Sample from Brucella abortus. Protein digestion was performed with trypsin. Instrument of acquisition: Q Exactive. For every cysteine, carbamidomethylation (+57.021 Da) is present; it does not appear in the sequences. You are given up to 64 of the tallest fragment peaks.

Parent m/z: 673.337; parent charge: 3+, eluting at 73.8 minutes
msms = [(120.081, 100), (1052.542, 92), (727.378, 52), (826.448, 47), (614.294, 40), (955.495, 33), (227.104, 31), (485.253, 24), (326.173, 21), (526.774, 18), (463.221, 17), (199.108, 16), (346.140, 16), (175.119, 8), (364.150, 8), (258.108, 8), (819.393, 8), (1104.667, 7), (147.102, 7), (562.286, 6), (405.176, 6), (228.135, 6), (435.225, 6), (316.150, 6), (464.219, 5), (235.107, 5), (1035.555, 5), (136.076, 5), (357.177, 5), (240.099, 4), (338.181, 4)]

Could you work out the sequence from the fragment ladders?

The precursor sits at m/z 673.337 with charge 3+, so the neutral mass is 2016.989 Da.

y series, C-terminal end first, starting from the mass of water plus a proton (19.018):
y1 175.119: +156.101 = R
y2 338.181: +163.062 = Y
y3 485.253: +147.072 = F
y4 614.294: +129.041 = E
y5 727.378: +113.084 = L/I
y6 826.448: +99.070 = V
y7 955.495: +129.047 = E
y8 1052.542: +97.047 = P
MH+ exceeds the last y ion by 965.45, corresponding to unidentified residues

b series, N-terminal end first, starting from the mass of a proton (1.007):
b2 235.107: +234.100 = a gap, perhaps A + Y, or F + S, or H + P
b3 364.150: +129.043 = E
b4 463.221: +99.071 = V
b5 562.286: +99.065 = V
b7 819.393: +257.107 = a gap, perhaps A + W, or E + Q

b 819.393 plus y 1052.542 differs from the neutral mass plus two protons by 147.07 = F

Sequence with mass gaps: (234.100 Da)EVV(257.107 Da)FPEVLEFYR. L is written for L/I.

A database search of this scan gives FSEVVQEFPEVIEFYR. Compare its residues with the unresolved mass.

FS accounts for the 234.100 gap (calc. 234.100).
QE accounts for the 257.107 gap (calc. 257.101).
Calculated mass 2016.983 Da; observed 2016.989 Da.

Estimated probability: 99%
Peak labels: 175.119 y1, 338.181 y2, 485.253 y3, 614.294 y4, 727.378 y5, 826.448 y6, 955.495 y7, 1052.542 y8, 526.774 y8++, 235.107 b2, 364.150 b3, 463.221 b4, 562.286 b5, 819.393 b7, 346.140 b3-H2O, 435.225 a4, 199.108 int. PE-CO, 227.104 int. PE, 228.135 int. VQ, 240.099 int. QE-H2O, 258.108 int. QE, 316.150 int. SEV, 326.173 int. PEV, 357.177 int. VQE, 405.176 int. QEF, 120.081 immonium F, 136.076 immonium Y